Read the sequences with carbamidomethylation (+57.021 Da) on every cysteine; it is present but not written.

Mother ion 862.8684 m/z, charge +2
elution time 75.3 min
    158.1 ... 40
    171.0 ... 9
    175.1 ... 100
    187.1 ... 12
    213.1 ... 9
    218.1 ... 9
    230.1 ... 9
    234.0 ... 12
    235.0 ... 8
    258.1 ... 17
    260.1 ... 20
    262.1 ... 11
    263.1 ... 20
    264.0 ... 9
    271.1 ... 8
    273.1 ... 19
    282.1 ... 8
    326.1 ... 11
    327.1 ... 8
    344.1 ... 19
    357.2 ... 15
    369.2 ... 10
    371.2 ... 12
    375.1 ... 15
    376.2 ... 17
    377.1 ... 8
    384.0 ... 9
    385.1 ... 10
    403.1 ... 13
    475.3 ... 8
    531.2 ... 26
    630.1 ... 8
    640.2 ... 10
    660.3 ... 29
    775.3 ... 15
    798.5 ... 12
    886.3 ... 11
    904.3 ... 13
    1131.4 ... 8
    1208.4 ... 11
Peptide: not identified

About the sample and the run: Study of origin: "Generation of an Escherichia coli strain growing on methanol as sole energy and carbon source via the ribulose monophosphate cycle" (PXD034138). Sample source (organism): Escherichia coli. Sample details: material: cells. Digestion was done with trypsin. Acquisition instrument: Orbitrap Fusion Lumos. MS2 resolution: low (0.5 m/z tolerance).